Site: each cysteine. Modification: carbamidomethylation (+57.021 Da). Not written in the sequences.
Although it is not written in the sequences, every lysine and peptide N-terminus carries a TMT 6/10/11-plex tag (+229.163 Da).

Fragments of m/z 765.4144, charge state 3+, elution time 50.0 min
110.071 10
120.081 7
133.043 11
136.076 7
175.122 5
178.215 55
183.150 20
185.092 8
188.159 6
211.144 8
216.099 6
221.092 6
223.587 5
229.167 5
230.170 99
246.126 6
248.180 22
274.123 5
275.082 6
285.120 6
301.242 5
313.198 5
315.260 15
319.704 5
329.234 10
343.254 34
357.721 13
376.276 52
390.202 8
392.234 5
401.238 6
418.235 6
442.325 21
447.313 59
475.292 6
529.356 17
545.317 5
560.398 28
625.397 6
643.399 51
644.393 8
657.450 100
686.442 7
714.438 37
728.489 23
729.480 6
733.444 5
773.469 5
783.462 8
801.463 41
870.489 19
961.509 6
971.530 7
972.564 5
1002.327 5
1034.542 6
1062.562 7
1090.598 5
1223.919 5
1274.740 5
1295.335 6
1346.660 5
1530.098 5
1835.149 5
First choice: IVSNASCTTNCLSPLAK
ID confidence: 0.99
Modifications: only the fixed ones
Molecular formula: C91[13C]8H170N24[15N]2O31S2
Intensity explained: 67%
Source protein: Glyceraldehyde-3-phosphate dehydrogenase (Gapdhrt, S4R1W1)
Position in protein: 144-160
Organism: Mus musculus
Order taken from the database: T8-S13
Peak annotations:
| m/z | ion |
|---|---|
| 133.043 | imm(C(cam)) |
| 183.150 | int. PL-28 |
| 185.092 | int. SP |
| 211.144 | int. PL |
| 216.099 | int. TN |
| 230.170 | whole tag |
| 246.126 | int. CL-28 |
| 274.123 | int. CL |
| 275.082 | int. NC |
| 315.260 | a1 |
| 329.234 | y4^2+ |
| 343.254 | b1 |
| 376.276 | y1 |
| 442.325 | b2 |
| 447.313 | y2 |
| 529.356 | b3 |
| 560.398 | y3 |
| 625.397 | b4-18 |
| 643.399 | b4 |
| 657.450 | y4 |
| 686.442 | a5 |
| 714.438 | b5 |
| 773.469 | a6 |
| 783.462 | b6-18 |
| 801.463 | b6 |
| 961.509 | b7 |

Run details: Sample organism: Mus musculus. Cleavage enzyme: trypsin. Spectra from LTQ Orbitrap Elite, fragmentation method HCD.